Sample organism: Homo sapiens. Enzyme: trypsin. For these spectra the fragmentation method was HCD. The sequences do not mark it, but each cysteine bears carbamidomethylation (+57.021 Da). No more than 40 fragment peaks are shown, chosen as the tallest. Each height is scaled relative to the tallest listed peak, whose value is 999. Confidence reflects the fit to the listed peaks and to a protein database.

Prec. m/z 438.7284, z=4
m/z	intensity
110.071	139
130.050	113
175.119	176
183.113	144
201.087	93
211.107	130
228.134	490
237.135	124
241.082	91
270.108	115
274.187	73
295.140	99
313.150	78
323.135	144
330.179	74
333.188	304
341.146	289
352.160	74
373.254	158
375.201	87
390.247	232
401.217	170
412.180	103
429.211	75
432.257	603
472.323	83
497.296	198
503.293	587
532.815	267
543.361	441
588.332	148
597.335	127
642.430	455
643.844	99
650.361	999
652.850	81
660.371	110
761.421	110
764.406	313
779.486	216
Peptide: EASAAEEADVHVAVVVR
Est. probability: 99%
Mods: none
Chemical formula: C74H122N22O27
Calculated mass: 1750.8850 Da
Error: -0.3 ppm
Bond coverage: 11 of 16
Source protein: Enolase-phosphatase E1 (ENOPH1, Q9UHY7)
Protein's organism: Homo sapiens
Labelled peaks:
mz,ion
642.430,y6
543.361,y5
341.146,b4-H2O
532.815,y10++
390.247,y7++
779.486,y7
497.296,y9++
175.119,y1
373.254,y3
588.332,y11-H2O++
110.071,immonium H
597.335,y11++
237.135,internal VH
270.108,b3-H2O
412.180,b5-H2O
201.087,b2
472.323,y4
652.850,y12-H2O++
352.160,internal DVH
274.187,y2